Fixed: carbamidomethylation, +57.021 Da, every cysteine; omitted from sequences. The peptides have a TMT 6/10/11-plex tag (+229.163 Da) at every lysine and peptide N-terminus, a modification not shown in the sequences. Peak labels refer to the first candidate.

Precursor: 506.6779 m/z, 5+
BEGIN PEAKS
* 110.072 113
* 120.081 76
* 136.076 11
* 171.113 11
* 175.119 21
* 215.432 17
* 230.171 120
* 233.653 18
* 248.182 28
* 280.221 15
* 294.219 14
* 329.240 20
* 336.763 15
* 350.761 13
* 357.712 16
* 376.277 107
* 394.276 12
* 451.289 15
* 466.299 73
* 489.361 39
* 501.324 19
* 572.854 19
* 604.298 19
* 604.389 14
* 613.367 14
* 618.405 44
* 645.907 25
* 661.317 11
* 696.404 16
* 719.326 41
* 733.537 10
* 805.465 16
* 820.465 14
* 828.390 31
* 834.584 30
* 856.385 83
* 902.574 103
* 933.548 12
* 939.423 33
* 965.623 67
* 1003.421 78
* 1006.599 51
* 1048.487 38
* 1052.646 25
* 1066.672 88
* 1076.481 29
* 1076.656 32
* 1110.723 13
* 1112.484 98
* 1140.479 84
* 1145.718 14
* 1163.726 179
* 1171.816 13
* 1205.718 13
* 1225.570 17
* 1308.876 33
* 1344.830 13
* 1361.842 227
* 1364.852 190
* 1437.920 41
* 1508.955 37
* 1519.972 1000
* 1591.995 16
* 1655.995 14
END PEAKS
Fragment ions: {"y1 +K": 376.277, "y2 +K": 733.537, "y3 +T": 834.584, "y4 +M": 965.623, "y5 +T": 1066.672, "y6 +P": 1163.726, "b3 +CVD": 604.298, "b4 +D": 719.326, "b5 +H": 856.385, "b6 +M[Oxidation]": 1003.421, "b7 +H": 1140.479, "y6-18": 1145.718, "y9-18": 1508.955, "b6-64": 939.423, "b7-64": 1076.481, "a5": 828.390, "a7": 1112.484, "imm. H": 110.072, "intact tag": 230.171}
Ranked matches:
  CVDDHM[Oxidation]HLIPTMTKK | 0.99
Error: +0.4 ppm
Share of listed intensity explained: 34%
Bonds covered: 11 of 14
Protein match: Protein FAM136A (FAM136A, Q96C01)
Protein's organism: Homo sapiens
Residues whose order the peaks leave open: C1-D3

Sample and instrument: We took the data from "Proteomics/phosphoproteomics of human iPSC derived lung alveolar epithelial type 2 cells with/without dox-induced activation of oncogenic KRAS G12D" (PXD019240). The biological source of the sample is Homo sapiens. Conditions of this sample: strain: iPSC line with NKX2-1 GFP and SFTPC tdTomato reporters; material: iPSC-derived alveolar epithelial type 2 cells; genotype: doxycycline-inducible KRAS G12D in AAVS1; extract: whole proteome; tmt mix: doxycycline vs vehicle. Protease for the digest: trypsin. Data acquired on Q Exactive HF-X. These are deconvoluted peaks, so an ion of higher charge, the precursor included, can appear at its 1+ m/z.